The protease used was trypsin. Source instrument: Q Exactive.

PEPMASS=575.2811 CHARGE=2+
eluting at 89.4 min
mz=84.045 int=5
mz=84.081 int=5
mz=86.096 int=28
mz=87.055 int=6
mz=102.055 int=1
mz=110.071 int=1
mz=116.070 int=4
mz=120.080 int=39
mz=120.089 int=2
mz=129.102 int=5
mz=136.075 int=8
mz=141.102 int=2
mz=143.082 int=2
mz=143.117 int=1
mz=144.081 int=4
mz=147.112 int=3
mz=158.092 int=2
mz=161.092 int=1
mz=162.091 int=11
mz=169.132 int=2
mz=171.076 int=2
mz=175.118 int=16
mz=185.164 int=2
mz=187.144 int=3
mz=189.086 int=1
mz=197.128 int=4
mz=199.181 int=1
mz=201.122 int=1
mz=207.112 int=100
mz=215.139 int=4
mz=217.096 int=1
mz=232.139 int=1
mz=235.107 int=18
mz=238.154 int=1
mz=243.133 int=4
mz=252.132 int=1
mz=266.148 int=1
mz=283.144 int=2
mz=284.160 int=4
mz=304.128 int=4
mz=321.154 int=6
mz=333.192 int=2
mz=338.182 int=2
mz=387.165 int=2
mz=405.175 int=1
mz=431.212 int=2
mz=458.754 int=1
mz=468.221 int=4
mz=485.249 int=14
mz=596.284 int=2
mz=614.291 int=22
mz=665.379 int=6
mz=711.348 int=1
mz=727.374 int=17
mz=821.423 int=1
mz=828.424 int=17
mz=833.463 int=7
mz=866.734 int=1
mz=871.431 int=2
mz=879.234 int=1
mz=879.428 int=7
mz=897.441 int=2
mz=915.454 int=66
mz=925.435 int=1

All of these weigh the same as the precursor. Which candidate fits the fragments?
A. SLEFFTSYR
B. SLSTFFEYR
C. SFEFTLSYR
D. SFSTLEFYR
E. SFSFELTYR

Option D.

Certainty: very strong, 99%
Peak labels: 84.05 [E-H2O immonium] | 86.10 [L/I immonium] | 102.06 [E immonium] | 120.08 [F immonium] | 136.08 [Y immonium] | 158.09 [y_1-NH3] | 161.09 [internal ST-CO] | 171.08 [internal ST-H2O] | 175.12 [y_1] | 187.14 [internal TL-CO] | 189.09 [internal ST] | 197.13 [internal TL-H2O] | 207.11 [a_2] | 215.14 [internal TL] | 217.10 [b_2-H2O] | 235.11 [b_2] | 243.13 [internal LE] | 304.13 [b_3-H2O] | 321.15 [y_2-NH3] | 338.18 [y_2] | 405.18 [b_4-H2O] | 431.21 [internal STLE] | 468.22 [y_3-NH3] | 485.25 [y_3] | 596.28 [y_4-H2O] | 614.29 [y_4] | 727.37 [y_5] | 828.42 [y_6] | 897.44 [y_7-H2O] | 915.45 [y_7]